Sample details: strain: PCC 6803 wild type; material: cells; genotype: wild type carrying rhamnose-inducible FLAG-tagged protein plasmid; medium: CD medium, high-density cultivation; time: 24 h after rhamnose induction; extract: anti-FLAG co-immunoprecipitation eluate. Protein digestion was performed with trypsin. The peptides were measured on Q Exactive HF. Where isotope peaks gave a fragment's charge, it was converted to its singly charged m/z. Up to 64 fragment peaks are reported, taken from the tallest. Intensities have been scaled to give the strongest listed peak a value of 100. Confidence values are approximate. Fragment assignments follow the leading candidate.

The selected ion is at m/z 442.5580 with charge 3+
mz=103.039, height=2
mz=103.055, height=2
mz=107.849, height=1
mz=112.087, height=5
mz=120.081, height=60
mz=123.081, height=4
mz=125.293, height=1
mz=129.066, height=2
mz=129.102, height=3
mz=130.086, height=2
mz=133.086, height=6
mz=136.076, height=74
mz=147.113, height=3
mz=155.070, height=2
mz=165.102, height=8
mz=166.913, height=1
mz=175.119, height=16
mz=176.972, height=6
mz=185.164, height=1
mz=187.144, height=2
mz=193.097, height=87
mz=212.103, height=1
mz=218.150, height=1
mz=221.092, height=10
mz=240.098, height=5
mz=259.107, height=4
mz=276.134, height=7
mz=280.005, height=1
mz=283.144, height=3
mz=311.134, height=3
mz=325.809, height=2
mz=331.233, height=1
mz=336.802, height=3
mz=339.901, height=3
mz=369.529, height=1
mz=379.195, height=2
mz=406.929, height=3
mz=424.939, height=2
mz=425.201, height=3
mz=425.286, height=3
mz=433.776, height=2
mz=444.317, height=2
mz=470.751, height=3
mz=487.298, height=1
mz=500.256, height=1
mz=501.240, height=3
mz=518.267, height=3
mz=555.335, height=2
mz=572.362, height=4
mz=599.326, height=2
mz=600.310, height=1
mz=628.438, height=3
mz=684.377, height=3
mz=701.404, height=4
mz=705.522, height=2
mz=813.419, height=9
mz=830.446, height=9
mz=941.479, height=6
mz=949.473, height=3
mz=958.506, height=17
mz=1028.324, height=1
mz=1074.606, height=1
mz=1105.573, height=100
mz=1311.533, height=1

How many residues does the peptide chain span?
Peptide length = 10 residues.

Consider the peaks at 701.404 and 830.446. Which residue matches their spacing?
They sit 129.042 apart, and that matches glutamate (E) (residue mass 129.043).

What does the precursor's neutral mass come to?
Result 1324.652 Da; calc: (m/z − 1.00728) × 3.

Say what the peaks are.
R-NH3 immonium: 112.087
F immonium: 120.081
Y immonium: 136.076
y1: 175.119
a2: 193.097
b2: 221.092
internal FQ: 276.134
y7-H2O++: 470.751
y4-NH3: 555.335
y4: 572.362
y5-NH3: 684.377
y5: 701.404
y6-NH3: 813.419
y6: 830.446
y7-NH3: 941.479
y7: 958.506
y8: 1105.573

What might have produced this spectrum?
GYFQEEIQRR
Certainty: 99%

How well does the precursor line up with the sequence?
The m/z should be 442.5581 in theory, so the error is -0.2 ppm.

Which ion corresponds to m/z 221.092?
Identity of m/z 221.092: b2 - the first 2 residues (GY), charge 1+.

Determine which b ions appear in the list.
b2.

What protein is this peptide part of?
Photosystem II CP47 reaction center protein (psbB, P05429), residues 278 to 287.